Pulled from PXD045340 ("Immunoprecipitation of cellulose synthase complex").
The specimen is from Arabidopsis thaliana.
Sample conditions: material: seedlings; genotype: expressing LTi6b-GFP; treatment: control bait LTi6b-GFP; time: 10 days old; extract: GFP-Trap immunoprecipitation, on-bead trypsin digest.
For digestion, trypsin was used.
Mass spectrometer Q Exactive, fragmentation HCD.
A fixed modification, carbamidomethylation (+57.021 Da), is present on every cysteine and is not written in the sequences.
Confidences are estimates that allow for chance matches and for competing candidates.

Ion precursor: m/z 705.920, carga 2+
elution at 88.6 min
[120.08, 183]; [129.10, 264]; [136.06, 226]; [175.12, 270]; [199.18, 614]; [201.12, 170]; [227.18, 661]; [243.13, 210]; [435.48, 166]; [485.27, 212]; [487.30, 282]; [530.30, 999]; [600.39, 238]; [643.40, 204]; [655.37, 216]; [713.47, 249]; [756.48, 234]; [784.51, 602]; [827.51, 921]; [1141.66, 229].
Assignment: ILEEVAIIPSK(+43.01)R
Match probability: 45%
Competing matches: (+43.01)-ILEEVAIIPSKR, probability 35%
Observed mass: 1409.825 Da
Marked peaks, taking the likeliest candidate: {"175.12": "y1+", "530.30": "y4+", "643.40": "y5+", "756.48": "y6+", "827.51": "y7+", "227.18": "b2+", "655.37": "b6+", "199.18": "a2+", "243.13": "int(LE)"}